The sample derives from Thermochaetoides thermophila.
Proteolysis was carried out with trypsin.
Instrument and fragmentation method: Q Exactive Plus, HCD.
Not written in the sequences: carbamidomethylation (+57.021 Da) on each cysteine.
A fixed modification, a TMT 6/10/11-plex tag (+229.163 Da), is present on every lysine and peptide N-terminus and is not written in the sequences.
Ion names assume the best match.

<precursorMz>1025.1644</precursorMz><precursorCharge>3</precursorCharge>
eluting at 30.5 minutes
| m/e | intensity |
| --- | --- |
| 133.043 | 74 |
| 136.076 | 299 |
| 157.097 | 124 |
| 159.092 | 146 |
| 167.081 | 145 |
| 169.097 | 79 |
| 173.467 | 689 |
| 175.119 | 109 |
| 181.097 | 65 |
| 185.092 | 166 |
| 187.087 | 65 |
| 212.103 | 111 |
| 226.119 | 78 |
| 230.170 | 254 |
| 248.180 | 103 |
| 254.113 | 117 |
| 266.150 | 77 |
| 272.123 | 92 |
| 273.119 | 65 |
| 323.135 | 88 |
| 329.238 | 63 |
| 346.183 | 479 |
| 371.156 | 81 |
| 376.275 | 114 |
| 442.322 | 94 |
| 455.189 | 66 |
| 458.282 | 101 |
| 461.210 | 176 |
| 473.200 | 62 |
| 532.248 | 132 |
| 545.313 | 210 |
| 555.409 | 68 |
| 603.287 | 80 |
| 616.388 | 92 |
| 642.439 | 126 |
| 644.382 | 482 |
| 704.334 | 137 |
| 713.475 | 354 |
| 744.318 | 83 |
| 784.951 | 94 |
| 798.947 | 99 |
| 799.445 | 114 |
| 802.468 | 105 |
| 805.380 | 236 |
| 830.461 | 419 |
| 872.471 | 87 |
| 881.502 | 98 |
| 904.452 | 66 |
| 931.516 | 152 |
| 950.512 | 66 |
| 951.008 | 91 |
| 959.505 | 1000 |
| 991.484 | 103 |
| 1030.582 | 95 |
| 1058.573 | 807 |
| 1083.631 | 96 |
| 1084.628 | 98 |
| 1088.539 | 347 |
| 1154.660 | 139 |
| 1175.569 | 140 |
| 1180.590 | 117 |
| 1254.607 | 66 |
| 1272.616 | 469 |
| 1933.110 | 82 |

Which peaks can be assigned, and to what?
- internal PS-28, 157.10
- imm. W, 159.09
- internal PS-18, 167.08
- y1, 175.12
- internal PS, 185.09
- internal NP, 212.10
- whole tag, 230.17
- internal PSS-18, 254.11
- internal PSS, 272.12
- y3, 346.18
- b2, 458.28
- y4, 461.21
- internal PSSSN, 473.20
- y5, 532.25
- b3, 545.31
- y6, 603.29
- a4, 616.39
- b4, 644.38
- y7, 704.33
- a5, 802.47
- y8, 805.38
- b5, 830.46
- y9, 904.45
- a6, 931.52
- b6, 959.51
- y10, 991.48
- a7, 1030.58
- b7, 1058.57
- y11, 1088.54
- y12, 1175.57
- y13-18, 1254.61
- y13, 1272.62

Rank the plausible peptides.
DLSVWEVPSSPSSSNPSPSVTTAAN(+0.98)GNR (very high, 98%)